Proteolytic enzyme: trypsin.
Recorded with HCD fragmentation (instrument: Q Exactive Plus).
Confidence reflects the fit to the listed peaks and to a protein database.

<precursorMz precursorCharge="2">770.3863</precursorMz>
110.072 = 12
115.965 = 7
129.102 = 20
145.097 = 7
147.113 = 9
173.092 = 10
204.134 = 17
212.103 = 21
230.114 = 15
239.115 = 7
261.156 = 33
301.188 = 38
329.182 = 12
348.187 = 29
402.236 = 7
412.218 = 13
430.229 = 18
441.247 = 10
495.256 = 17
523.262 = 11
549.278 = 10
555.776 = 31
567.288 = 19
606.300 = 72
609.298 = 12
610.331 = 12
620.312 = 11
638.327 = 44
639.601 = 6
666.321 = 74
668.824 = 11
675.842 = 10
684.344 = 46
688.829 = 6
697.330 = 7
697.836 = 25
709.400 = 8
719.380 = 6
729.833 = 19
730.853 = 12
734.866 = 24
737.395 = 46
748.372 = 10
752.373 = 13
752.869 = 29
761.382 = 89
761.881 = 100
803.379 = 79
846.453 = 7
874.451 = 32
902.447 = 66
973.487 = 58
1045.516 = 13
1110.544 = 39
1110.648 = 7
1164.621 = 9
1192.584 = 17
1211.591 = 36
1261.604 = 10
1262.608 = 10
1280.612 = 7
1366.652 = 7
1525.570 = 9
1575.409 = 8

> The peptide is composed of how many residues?
Its length is 16 residues.

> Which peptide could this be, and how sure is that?
ATGVTHAVHGNFSGGK (99%)

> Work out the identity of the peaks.
110.072 = immonium H | 129.102 = y1-H2O | 145.097 = a2 | 147.113 = y1 | 173.092 = b2 | 204.134 = y2 | 212.103 = b3-H2O | 230.114 = b3 | 239.115 = int. TH | 261.156 = y3 | 301.188 = a4 | 329.182 = b4 | 348.187 = y4 | 402.236 = a5 | 412.218 = b5-H2O | 430.229 = b5 | 495.256 = y5 | 523.262 = b11^2 | 549.278 = b6-H2O | 555.776 = y11^2 | 567.288 = b6 | 606.300 = y12^2 | 609.298 = y6 | 610.331 = a7 | 620.312 = b7-H2O | 638.327 = b7 | 666.321 = y7 | 668.824 = b14^2 | 684.344 = y14^2 | 697.330 = b15^2 | 709.400 = a8 | 719.380 = b8-H2O | 734.866 = y15^2 | 737.395 = b8 | 761.382 = p-H2O^2 | 761.881 = p-H2O^2+i | 803.379 = y8 | 846.453 = a9 | 874.451 = b9 | 902.447 = y9 | 973.487 = y10 | 1045.516 = b11 | 1110.544 = y11 | 1192.584 = b12 | 1211.591 = y12 | 1261.604 = b13-H2O | 1262.608 = b13-H2O+i

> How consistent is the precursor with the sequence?
The error is -0.6 ppm relative to the theoretical m/z of 770.3868.

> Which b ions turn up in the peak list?
b2, b3, b4, b5, b6, b7, b8, b9, b11, b12, b14 and b15.